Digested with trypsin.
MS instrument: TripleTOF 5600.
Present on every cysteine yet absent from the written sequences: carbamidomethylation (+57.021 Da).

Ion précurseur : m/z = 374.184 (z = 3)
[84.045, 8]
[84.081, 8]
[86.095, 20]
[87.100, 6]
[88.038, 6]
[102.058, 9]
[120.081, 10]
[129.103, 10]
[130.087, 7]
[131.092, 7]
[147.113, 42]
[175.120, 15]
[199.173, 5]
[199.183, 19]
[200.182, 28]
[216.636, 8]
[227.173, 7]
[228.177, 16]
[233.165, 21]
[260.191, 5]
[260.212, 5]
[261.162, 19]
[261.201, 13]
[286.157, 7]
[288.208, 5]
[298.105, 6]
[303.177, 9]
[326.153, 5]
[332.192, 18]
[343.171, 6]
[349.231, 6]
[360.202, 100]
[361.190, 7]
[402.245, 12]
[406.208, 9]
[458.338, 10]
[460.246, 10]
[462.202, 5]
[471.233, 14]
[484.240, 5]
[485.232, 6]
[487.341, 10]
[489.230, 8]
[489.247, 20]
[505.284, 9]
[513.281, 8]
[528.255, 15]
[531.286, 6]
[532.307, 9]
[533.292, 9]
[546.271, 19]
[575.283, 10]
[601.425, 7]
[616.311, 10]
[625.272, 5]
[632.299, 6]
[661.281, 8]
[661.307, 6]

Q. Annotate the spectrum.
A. 175.120 y1 +R | 303.177 y2 +Q | 360.202 y3 +G | 489.247 y4 +E | 546.271 y5 +G | 661.281 y6 +D | 261.162 b2 +IF | 332.192 b3 +A | 575.283 b5 +QD | 632.299 b6 +G | 343.171 y3-NH3 | 471.233 y4-H2O | 528.255 y5-H2O | 233.165 a2 | 462.202 internal FAQD | 84.045 imm. E-H2O | 86.095 imm. L/I | 120.081 imm. F

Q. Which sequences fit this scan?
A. IFAQDGEGQR
Probability: 0.99